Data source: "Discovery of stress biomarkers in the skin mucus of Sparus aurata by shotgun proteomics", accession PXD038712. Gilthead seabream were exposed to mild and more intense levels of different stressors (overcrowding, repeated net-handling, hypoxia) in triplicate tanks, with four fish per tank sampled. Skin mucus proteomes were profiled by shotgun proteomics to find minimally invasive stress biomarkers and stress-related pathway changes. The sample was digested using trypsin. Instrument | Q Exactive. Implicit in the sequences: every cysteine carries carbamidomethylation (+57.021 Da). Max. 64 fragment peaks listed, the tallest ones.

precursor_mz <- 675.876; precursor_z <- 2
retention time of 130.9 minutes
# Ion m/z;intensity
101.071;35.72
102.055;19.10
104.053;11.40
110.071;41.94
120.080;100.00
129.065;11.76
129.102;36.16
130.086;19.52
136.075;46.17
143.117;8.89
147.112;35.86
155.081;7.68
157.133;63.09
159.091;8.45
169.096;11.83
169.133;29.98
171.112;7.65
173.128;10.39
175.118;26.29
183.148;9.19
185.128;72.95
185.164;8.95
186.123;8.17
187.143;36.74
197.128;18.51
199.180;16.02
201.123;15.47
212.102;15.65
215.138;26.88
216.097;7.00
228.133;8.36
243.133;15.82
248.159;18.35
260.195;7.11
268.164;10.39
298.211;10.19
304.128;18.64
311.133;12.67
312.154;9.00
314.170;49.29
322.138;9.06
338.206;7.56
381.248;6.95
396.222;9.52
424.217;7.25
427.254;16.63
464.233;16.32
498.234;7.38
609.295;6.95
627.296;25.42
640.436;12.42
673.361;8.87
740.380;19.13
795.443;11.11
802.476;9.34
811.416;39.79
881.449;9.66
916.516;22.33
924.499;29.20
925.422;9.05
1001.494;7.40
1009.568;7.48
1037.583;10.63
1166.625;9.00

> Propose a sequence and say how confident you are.
1) ALEILALYTDTK	99%

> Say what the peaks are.
b2 = 185.13; a2 = 157.13; b3 = 314.17; immonium Y = 136.08; y7 = 811.42; y1-H2O = 129.10; y1 = 147.11; y8 = 924.50; y5 = 627.30; y1-NH3 = 130.09; y6 = 740.38; immonium E = 102.06; y2 = 248.16; b4 = 427.25; y4 = 464.23; y9 = 1037.58; ILA internal = 298.21; y10 = 1166.63

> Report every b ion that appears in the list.
b2, b3 and b4.